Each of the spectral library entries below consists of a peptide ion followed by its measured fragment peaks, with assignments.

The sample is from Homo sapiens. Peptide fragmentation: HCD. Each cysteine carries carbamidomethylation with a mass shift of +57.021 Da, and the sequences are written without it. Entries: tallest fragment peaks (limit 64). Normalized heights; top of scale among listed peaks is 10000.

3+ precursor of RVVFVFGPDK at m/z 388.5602
120.08 (10000) <imm(F)>
127.09 (851) <internal-GP-CO>
129.10 (1339) <y1-H2O>
130.09 (699) <y1-NH3>
136.08 (314)
147.11 (1047) <y1>
155.08 (742) <internal-GP>
155.12 (708)
157.11 (293)
158.10 (408)
177.10 (253) <internal-FG-CO>
185.09 (237) <internal-PD-CO>
203.12 (1140)
205.10 (287) <internal-FG>
211.16 (545)
213.09 (1433) <internal-PD>
219.15 (1703) <internal-VF-CO>
226.12 (364)
228.18 (451) <a2>
231.10 (228)
231.12 (271)
239.15 (243) <b2-NH3>
244.13 (262) <y2-H2O>
244.15 (210)
247.15 (695) <internal-VF>
249.16 (206)
251.12 (537)
256.18 (594) <b2>
262.14 (1021) <y2>
270.11 (1365) <internal-GPD>
275.21 (592)
279.12 (362)
282.15 (226) <y5^2>
284.01 (1157)
313.03 (560)
323.17 (236)
327.25 (1394) <a3>
341.18 (869) <y3-H2O>
354.26 (262)
355.25 (3188) <b3>
356.07 (591)
357.07 (456)
359.19 (2825) <y3>
378.19 (276)
380.20 (209)
398.21 (573) <y4-H2O>
416.22 (4817) <y4>
417.18 (382) <internal-FGPD>
417.23 (936)
457.30 (261)
474.32 (4128) <a4>
487.29 (456)
500.36 (436)
502.32 (8018) <b4>
544.31 (1031)
545.28 (246) <y5-H2O>
556.36 (212)
563.29 (3867) <y5>
573.39 (2764) <a5>
601.39 (3010) <b5>
662.36 (528) <y6>
663.43 (204)
691.38 (1793)
790.45 (688)
Confidence: high

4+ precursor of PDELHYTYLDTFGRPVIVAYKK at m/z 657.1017
120.08 (2436) <imm(F)>
129.10 (10000) <y1-H2O>
130.09 (2580) <y1-NH3>
136.08 (6411) <imm(Y)>
147.11 (3233) <y1>
159.09 (777)
175.12 (3287)
185.09 (558) <a2>
185.16 (638)
197.13 (564) <internal-PV>
199.18 (534)
201.12 (761)
204.13 (502)
213.09 (945) <b2>
215.14 (912)
221.13 (508)
237.12 (686) <internal-YT-CO>
240.13 (517)
244.17 (796)
251.15 (755) <internal-LH>
258.15 (497)
260.20 (754)
265.12 (497) <internal-YT>
271.18 (540)
272.17 (515)
275.21 (1240) <y2>
288.20 (688)
292.17 (1071) <internal-YK>
296.64 (1094) <b5^2>
301.13 (552) <internal-HY>
342.13 (886) <b3>
370.20 (1073)
404.73 (503)
419.69 (1288) <b7-H2O^2>
428.69 (592) <b7^2>
429.20 (596) <b7^2 iso1>
438.27 (703) <y3>
455.21 (701) <b4>
487.22 (611)
495.22 (664) <internal-DELH>
503.30 (525)
509.31 (685) <y4>
514.37 (3909)
544.31 (538)
564.28 (1038) <a5>
574.33 (595)
592.27 (1997) <b5>
634.32 (632)
639.39 (678) <y11^2>
689.92 (547) <y12^2>
747.43 (1135) <y13^2>
755.34 (807) <b6>
757.46 (507)
787.29 (615)
803.97 (636) <y14^2>
825.43 (521)
838.37 (500) <b7-H2O>
856.38 (510) <b7>
885.50 (634) <y15^2>
886.48 (544)
936.02 (575) <y16^2>
1029.42 (524)
1056.58 (623)
1332.72 (506)
Confidence: high

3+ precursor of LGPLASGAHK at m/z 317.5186
110.07 (6929) <imm(H)>
127.09 (5664) <internal-GP-CO>
129.10 (1266) <y1-H2O>
130.09 (1235) <y1-NH3>
143.12 (1431) <a2>
147.11 (1289) <y1>
155.08 (6924) <internal-GP>
155.09 (297)
156.08 (1327)
157.13 (773) <internal-LA-CO>
164.08 (383)
171.11 (1956) <b2>
183.15 (5479) <internal-PL-CO>
185.13 (347) <internal-LA>
192.08 (404)
209.10 (946) <internal-AH>
211.14 (1995) <internal-PL>
213.99 (341)
221.10 (829)
240.17 (1230) <a3>
248.12 (685)
248.15 (263)
249.10 (1534)
250.13 (706) <y5^2>
255.99 (676)
260.82 (2191) <y8^3>
266.13 (1031) <internal-GAH>
266.16 (2369) <y2-H2O>
267.11 (288)
268.17 (3279) <b3>
272.02 (723)
273.04 (781)
282.18 (318) <internal-PLA>
284.01 (252)
284.14 (384)
284.17 (4263) <y2>
293.03 (698)
311.21 (343)
325.16 (914)
328.14 (609)
339.20 (262) <internal-GPLA>
342.20 (281) <y7^2>
353.16 (1423) <internal-SGAH>
353.26 (1010)
355.21 (912) <y3>
371.17 (978)
377.20 (281)
381.72 (274) <y8-H2O^2>
390.72 (1698) <y8^2>
394.22 (252) <y4-H2O>
396.20 (1423)
412.23 (3213) <y4>
419.23 (911) <y9^2>
424.19 (1979)
442.21 (1078)
481.25 (996) <y5-H2O>
499.26 (7817) <y5>
509.28 (405)
537.28 (948)
552.29 (2252) <y6-H2O>
555.29 (773)
570.30 (10000) <y6>
665.37 (839) <y7-H2O>
683.38 (5532) <y7>
Confidence: high

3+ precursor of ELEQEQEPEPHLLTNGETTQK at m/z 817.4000
129.07 (556)
197.13 (3926)
212.10 (509)
215.14 (5889) <a2>
225.12 (2595) <b2-H2O>
227.10 (583) <internal-EP>
235.12 (2314) <internal-PH>
240.10 (3999) <internal-EQ-H2O>
241.08 (1884)
243.14 (2247) <b2>
258.11 (4927) <internal-EQ>
275.17 (521) <y2>
352.12 (1249)
354.17 (2659) <b3-H2O>
355.07 (1198)
369.14 (2651) <internal-EQE-H2O>
371.19 (1344) <internal-LEQ>
376.22 (1104) <y3>
386.17 (533) <internal-QEQ>
387.15 (1469) <internal-EQE>
477.27 (1002) <y4>
482.23 (1057) <b4-H2O>
483.21 (525) <b4-NH3>
574.30 (533) <internal-PEPHL>
611.27 (1812) <b5-H2O>
621.33 (539) <y11^2>
629.28 (656) <b5>
661.34 (1166) <y12-NH3^2>
663.33 (1158) <y6>
669.86 (9302) <y12^2>
687.67 (486)
735.78 (470)
738.27 (529)
747.28 (502)
749.76 (478)
767.80 (1488)
777.38 (595) <y7>
782.90 (10000) <y14^2>
838.42 (6748) <y15-H2O^2>
847.43 (1050) <y15^2>
868.37 (1174) <b7-H2O>
878.42 (2074) <y8>
893.94 (629)
902.45 (1340) <y16-H2O^2>
902.95 (5283) <y16-NH3^2>
911.46 (1383) <y16^2>
912.45 (495)
920.95 (490)
921.45 (1165)
958.44 (550)
958.95 (612)
966.97 (1901) <y17-H2O^2>
967.47 (2600) <y17-NH3^2>
975.98 (3811) <y17^2>
991.51 (3682) <y9>
1031.49 (3665) <y18-NH3^2>
1040.00 (1472) <y18^2>
1087.02 (1091)
1104.56 (3596)
1105.03 (2791)
1338.70 (2100) <y12>
1454.58 (500)
1564.80 (620) <y14>
1565.79 (1122) <y14 iso1>
Confidence: high

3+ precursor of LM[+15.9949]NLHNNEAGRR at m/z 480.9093
110.07 (1171) <imm(H)>
112.09 (274) <imm(R-NH3)>
129.10 (249)
169.13 (687)
175.12 (1591) <y1>
180.10 (5293)
181.06 (213)
197.13 (1017) <b2-CH4SO>
198.09 (329)
200.14 (270)
230.14 (897) <y4^2>
244.10 (535)
252.11 (301) <internal-HN>
261.13 (842) <b2>
262.08 (277) <internal-M[+15.9949]N>
311.17 (484) <b3-CH4SO>
318.49 (306)
371.21 (261) <y3-NH3>
375.17 (790) <b3>
388.24 (229) <y3>
394.20 (509) <y10^3>
400.19 (235) <y7-NH3^2>
408.71 (1514) <y7^2>
416.21 (473)
421.88 (977)
431.21 (321)
437.54 (248)
442.25 (249) <y4-NH3>
443.21 (1218) <y11^3>
447.90 (232)
448.23 (246)
453.90 (634)
459.28 (499) <y4>
459.58 (3186) <precursor-CH4SO^3>
468.73 (1041) <y8-NH3^2>
475.24 (588) <precursor-NH3^3>
477.24 (4734) <y8^2>
525.27 (265) <y9-NH3^2>
533.78 (2482) <y9^2>
538.77 (259)
573.28 (243)
573.77 (560)
581.80 (208) <y10-H2O^2>
582.29 (1938) <y10-NH3^2>
590.80 (10000) <y10^2>
596.29 (451)
597.30 (246)
618.81 (459)
623.81 (782)
632.32 (4185) <y11-CH4SO^2>
637.80 (814)
642.31 (221)
646.32 (282)
655.81 (606) <y11-NH3^2>
660.31 (228)
664.32 (2676) <y11^2>
669.81 (477)
685.34 (217) <y6-NH3>
702.37 (230) <y6>
746.44 (369)
756.38 (215)
799.38 (586) <y7-NH3>
816.40 (240) <y7>
1006.48 (224)
Confidence: high